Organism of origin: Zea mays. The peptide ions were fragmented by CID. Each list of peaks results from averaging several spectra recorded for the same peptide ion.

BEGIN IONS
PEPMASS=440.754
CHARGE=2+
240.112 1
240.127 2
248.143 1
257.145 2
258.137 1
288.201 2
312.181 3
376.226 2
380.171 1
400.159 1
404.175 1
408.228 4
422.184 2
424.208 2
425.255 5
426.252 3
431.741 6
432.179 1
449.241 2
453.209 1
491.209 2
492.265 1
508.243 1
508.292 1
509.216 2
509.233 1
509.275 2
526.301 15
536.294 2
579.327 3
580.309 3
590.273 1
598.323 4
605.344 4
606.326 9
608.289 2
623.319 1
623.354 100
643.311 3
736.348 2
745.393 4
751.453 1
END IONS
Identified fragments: b(2)-H2O (240.13), b(2) (258.14), y(2) (288.20), y(5)++ (312.18), y(6)++ (376.23), y(3)-NH3 (408.23), y(3) (425.26), y(3) isotope (426.25), parent-H2O++ (431.74), internal-PTHL (449.24), y(4)-H2O (508.29), y(4)-NH3 (509.28), y(4) (526.30), y(5)-H2O (605.34), y(5)-NH3 (606.33), y(5) (623.35), y(6) (751.45)
Best candidate: EKPTHLR
ID confidence: near certain
Modifications: none | Share of listed intensity explained: 78%